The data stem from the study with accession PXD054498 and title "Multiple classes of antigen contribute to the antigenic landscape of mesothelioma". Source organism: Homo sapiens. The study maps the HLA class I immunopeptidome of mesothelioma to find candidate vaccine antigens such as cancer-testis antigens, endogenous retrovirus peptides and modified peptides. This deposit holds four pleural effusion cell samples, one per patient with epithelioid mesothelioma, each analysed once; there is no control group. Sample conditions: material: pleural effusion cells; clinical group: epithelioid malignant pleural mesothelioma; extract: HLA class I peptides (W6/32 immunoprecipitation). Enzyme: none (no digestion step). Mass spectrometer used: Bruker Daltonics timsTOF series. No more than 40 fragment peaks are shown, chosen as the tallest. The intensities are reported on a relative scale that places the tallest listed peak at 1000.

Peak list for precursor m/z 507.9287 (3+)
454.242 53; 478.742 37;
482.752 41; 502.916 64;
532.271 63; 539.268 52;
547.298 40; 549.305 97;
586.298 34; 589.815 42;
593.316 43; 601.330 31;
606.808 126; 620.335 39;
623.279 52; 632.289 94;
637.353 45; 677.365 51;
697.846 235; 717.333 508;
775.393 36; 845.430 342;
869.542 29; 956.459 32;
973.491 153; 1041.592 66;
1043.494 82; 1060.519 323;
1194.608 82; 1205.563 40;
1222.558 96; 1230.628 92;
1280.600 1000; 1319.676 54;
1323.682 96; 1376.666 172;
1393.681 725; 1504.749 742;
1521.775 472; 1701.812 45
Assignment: KLGYSQKMRFTY (prob. 99%)
Modified residues: none
Precursor error: -11.0 ppm
Explained intensity: 68%
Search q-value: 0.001
From protein: NADH-cytochrome b5 reductase 1 (CYB5R1, Q9UHQ9)
Protein positions: 294-305
Species: Homo sapiens
Labelled peaks:
1280.600 y10
1393.681 y11
717.333 y5
1521.775 precursor
845.430 y6
1060.519 y8
1376.666 y11-NH3
973.491 y7
549.305 b5
1323.682 b11-NH3
632.289 y10-NH3++
1043.494 y8-NH3
532.271 b5-NH3
677.365 b6
1205.563 y9-H2O
620.335 b10++
478.742 y7-NH3++
586.298 y4
956.459 y7-NH3